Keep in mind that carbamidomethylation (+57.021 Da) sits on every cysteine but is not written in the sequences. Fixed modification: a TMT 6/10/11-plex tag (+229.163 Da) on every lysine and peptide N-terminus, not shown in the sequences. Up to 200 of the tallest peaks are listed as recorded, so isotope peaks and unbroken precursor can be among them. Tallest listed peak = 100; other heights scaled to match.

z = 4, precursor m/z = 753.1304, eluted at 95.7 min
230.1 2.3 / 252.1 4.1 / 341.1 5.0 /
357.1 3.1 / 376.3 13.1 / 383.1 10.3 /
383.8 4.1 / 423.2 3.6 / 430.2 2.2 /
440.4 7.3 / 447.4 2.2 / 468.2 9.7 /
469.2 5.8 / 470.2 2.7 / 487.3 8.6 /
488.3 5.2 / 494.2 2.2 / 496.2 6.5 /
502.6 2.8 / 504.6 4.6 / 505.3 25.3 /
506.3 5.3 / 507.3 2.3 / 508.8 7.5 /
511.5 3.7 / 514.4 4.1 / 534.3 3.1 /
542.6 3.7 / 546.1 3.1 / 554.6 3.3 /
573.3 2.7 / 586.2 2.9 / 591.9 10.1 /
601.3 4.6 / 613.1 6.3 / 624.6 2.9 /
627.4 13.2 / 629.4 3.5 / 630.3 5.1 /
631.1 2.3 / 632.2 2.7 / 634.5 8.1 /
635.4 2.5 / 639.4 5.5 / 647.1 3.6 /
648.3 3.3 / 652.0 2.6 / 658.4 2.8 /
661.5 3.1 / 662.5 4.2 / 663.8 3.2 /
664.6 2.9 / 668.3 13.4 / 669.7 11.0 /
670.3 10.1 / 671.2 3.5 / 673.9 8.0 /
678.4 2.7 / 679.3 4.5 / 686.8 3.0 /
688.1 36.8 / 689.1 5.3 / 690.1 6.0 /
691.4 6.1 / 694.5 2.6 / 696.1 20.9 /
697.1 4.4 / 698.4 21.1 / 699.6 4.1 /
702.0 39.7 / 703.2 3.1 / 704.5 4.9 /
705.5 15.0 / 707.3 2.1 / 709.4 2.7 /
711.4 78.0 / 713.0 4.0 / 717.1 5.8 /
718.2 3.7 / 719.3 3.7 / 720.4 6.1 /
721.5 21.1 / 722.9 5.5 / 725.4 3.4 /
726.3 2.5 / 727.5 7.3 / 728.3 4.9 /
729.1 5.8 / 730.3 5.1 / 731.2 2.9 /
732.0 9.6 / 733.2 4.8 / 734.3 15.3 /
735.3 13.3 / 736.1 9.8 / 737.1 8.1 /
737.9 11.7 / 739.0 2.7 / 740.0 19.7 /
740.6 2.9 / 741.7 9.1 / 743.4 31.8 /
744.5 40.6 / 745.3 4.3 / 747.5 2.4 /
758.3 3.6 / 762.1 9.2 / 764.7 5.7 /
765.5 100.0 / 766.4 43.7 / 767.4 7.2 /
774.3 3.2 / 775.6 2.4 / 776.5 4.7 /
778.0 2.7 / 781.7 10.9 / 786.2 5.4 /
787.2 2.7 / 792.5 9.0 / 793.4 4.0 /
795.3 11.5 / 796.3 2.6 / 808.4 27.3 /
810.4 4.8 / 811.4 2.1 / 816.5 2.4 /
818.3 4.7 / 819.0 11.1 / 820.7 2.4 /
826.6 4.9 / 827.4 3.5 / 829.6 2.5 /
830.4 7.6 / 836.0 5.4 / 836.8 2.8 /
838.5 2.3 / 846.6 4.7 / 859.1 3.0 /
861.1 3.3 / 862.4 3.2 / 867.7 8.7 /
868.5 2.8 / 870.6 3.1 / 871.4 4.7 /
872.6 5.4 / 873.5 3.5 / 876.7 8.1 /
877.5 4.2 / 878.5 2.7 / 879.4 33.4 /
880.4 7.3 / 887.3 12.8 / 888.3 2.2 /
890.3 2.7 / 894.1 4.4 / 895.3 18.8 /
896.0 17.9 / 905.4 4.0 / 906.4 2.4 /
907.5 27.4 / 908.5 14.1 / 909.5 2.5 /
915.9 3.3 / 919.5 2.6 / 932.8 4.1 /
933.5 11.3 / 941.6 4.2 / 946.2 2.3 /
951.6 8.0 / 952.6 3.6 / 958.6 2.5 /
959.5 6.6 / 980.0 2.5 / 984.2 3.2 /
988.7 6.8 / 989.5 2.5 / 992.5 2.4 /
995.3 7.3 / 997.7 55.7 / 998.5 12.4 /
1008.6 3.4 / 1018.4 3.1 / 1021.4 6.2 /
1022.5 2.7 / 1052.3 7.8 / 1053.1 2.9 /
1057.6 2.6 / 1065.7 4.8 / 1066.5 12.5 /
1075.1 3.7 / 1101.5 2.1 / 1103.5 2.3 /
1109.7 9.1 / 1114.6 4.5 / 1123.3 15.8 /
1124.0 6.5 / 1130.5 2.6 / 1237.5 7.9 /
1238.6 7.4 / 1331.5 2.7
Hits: {"TVGFGTN[Deamidated]NSEHITYLEHNPYEK": 0.85, "TVGFGTNN[Deamidated]SEHITYLEHNPYEK": 0.10}
PTMs: deamidation on N7 | Calculated mass: 3008.4922 Da | Error: +0.1 ppm | Intensity explained: 42% | Backbone bonds with an ion: 17 of 21 | From protein: Cell division cycle 5-like protein (CDC5L, Q99459) | Position in protein: 602-623 | Species: Homo sapiens | Observed mass: 3008.492 Da | Order taken from the database: T1-G3, N8-S9, L15-E16
Peaks accounted for for the leading candidate:
| m/z | ion |
|---|---|
| 376.3 | y1 |
| 505.3 | y2 |
| 668.3 | y3 |
| 765.5 | y4 |
| 879.4 | y5 |
| 762.1 | y10++ |
| 887.3 | y12++ |
| 591.9 | y12+++ |
| 951.6 | y13++ |
| 702.0 | y15+++ |
| 1109.7 | y16++ |
| 487.3 | b3 |
| 634.5 | b4 |
| 691.4 | b5 |
| 792.5 | b6 |
| 907.5 | b7 |
| 688.1 | b11++ |
| 744.5 | b12++ |
| 795.3 | b13++ |
| 876.7 | b14++ |
| 997.7 | b16++ |
| 1123.3 | b18++ |
| 781.7 | b19+++ |
| 867.7 | b14-H2O++ |
| 711.4 | b17+++ or y9++ |
| 506.3 | y2 13C |
| 635.4 | b4 13C |
| 766.4 | y4 13C |
| 793.4 | b6 13C |
| 880.4 | y5 13C |
| 908.5 | b7 13C |

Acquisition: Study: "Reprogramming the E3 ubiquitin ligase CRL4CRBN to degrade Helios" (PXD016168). Source organism: Homo sapiens. Sample details: run type: fraction series; strain: Jurkat; material: cells; health: T-cell acute lymphoblastic leukemia cell line; time: 4 hours; tmt channels: vehicle (DMSO) x3, ALV1 1 µM, ALV2 1 µM; fraction: 2. The proteins underwent trypsin digestion. Note that the data were acquired on Orbitrap Fusion Lumos with CID fragmentation. The fragment scans are low resolution (about ±0.5 m/z).